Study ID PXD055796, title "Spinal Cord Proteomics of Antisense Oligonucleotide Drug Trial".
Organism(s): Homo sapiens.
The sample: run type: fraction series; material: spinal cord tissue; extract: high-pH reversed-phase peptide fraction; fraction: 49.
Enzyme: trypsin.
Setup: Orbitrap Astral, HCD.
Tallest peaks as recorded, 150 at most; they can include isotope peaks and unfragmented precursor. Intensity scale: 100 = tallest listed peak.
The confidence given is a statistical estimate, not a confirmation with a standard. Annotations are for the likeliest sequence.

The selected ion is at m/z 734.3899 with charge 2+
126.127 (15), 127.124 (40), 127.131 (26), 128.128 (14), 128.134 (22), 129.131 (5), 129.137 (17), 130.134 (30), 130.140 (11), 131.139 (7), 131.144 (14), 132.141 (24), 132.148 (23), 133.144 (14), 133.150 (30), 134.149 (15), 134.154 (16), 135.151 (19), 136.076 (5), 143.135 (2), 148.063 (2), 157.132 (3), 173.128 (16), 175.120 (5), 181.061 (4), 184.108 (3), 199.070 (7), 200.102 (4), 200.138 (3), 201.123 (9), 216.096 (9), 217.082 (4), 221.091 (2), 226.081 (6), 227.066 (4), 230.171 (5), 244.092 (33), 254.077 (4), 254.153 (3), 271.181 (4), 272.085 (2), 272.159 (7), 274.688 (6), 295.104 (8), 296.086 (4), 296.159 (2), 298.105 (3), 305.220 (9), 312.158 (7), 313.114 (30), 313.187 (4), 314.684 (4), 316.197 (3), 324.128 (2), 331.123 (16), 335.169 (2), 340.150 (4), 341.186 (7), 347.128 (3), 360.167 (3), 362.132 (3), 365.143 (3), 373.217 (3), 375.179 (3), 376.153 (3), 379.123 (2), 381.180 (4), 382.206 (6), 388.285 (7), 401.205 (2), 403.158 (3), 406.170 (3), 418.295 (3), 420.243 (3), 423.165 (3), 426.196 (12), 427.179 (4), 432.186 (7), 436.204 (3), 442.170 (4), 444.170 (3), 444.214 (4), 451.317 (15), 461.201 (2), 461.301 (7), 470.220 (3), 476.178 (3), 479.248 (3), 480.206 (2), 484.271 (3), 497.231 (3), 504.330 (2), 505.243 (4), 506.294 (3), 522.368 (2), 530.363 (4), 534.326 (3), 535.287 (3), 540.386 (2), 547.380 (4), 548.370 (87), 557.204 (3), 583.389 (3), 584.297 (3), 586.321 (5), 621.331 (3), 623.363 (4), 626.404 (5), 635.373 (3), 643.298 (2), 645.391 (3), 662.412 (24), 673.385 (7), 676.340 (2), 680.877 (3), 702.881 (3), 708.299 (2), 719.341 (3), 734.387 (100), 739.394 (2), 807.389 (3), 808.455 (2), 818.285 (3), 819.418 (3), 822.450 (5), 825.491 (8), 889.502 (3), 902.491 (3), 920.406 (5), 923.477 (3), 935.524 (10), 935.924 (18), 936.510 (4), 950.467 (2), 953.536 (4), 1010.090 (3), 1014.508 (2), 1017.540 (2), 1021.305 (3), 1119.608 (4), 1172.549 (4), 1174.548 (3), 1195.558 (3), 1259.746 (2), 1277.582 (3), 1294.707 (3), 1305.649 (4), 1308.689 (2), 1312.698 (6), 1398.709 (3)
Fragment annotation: 451.32 -> y(1) +K[+304.2071], 548.37 -> y(2) +P, 662.41 -> y(3) +N, 953.54 -> y(5) +QY, 244.09 -> b(2) +NE, 331.12 -> b(3) +S, 643.30 -> b(6) +LAQ, 920.41 -> b(8) +YN, 530.36 -> y(2)-H2O, 645.39 -> y(3)-NH3, 808.46 -> y(4)-NH3, 936.51 -> y(5)-NH3, 226.08 -> b(2)-H2O, 227.07 -> b(2)-NH3, 313.11 -> b(3)-H2O, 426.20 -> b(4)-H2O, 427.18 -> b(4)-NH3, 497.23 -> b(5)-H2O, 216.10 -> a(2), 734.39 -> prec++, 173.13 -> int. SL-CO, 199.07 -> int. ES-H2O, 200.10 -> int. AQ, 201.12 -> int. SL, 217.08 -> int. ES, 272.16 -> int. SLA, 313.19 -> int. LAQ, 406.17 -> int. QYN, 136.08 -> Imm-Y, 126.13 -> tag reporter, 127.12 -> tag reporter, 127.13 -> tag reporter, 128.13 -> tag reporter, 128.13 -> tag reporter, 129.13 -> tag reporter, 129.14 -> tag reporter, 130.13 -> tag reporter, 130.14 -> tag reporter, 131.14 -> tag reporter, 131.14 -> tag reporter, 132.14 -> tag reporter, 132.15 -> tag reporter, 133.14 -> tag reporter, 133.15 -> tag reporter, 134.15 -> tag reporter, 134.15 -> tag reporter, 135.15 -> tag reporter
First choice: NESLAQYNPK[+304.2071]
Est. probability: 99%
Other possibilities: none
Modified residues: a TMTpro tag on K10
Molecular formula: C58[13C]7H103N15[15N]2O21
Intensity explained: 67%
Protein: Phosphatidylinositol 3-kinase regulatory subunit alpha (PIK3R1, P27986)
Position in protein: 410-419
Taxon: Homo sapiens